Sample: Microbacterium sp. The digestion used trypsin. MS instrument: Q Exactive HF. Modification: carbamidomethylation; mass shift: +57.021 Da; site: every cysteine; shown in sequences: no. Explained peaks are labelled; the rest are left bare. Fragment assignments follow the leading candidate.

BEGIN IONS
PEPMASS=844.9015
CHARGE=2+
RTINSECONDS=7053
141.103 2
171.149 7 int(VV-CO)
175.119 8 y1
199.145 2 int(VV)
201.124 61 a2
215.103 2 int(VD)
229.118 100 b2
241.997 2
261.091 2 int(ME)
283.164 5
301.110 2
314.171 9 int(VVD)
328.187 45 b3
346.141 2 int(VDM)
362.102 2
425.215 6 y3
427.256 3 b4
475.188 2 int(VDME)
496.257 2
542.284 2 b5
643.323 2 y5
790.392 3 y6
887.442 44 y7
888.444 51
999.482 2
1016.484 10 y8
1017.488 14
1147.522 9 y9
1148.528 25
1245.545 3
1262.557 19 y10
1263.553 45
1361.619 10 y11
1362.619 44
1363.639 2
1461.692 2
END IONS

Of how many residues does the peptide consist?
14 amino acid residues.

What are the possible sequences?
DLVVDMEPFFASYR, probability 99%

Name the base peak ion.
m/z 229.118, ion b2, the first 2 residues (DL), charge 1+.

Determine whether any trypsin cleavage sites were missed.
Zero.

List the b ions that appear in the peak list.
b2, b3, b4 and b5.

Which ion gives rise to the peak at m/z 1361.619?
The peak at m/z 1361.619 is y11: the last 11 residues (VDMEPFFASYR), charge 1+.